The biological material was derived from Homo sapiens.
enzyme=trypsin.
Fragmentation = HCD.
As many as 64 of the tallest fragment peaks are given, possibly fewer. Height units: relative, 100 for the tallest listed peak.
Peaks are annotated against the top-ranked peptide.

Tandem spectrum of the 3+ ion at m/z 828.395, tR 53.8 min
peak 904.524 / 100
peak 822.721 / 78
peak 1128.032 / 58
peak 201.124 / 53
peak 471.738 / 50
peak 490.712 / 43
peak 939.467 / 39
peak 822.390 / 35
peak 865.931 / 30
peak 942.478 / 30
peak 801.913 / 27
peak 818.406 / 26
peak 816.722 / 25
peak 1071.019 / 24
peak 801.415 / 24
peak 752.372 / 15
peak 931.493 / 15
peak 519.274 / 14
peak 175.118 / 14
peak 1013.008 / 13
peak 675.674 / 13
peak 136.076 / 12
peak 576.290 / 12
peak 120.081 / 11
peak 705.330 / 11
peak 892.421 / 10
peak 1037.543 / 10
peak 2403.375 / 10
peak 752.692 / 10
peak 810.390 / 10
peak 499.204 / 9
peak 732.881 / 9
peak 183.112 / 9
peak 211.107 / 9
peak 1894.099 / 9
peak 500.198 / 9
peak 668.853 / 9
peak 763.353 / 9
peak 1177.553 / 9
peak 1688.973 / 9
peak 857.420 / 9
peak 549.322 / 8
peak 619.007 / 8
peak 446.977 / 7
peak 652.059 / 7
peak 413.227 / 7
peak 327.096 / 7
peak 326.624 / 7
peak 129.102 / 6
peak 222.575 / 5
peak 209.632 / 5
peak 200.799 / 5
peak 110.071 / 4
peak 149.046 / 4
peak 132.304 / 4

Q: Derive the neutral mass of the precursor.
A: By the relation M = (m/z − 1.00728) × 3, M is 2482.163 Da.

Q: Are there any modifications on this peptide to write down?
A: None to report.

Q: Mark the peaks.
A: 110.071 = Imm-H, 120.081 = Imm-F, 136.076 = Imm-Y, 175.118 = y1, 201.124 = a2, 211.107 = b2-H2O, 413.227 = y3, 576.290 = y4, 705.330 = y5, 732.881 = y11++, 801.415 = y12++, 801.913 = y12++ M+1, 818.406 = y6, 822.390 = prec-H2O+++, 822.721 = prec-NH3+++, 857.420 = y13-NH3++, 865.931 = y13++, 931.493 = y7, 939.467 = y14++, 1013.008 = y15++, 1128.032 = y17++, 1177.553 = y18++

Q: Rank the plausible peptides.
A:
* EVDDFFEHERTFLLEYHTR	0.99

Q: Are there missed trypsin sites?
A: 1 altogether: after R10.

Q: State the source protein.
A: Sorting nexin-32 (SNX32, Q86XE0), residues 202 to 220.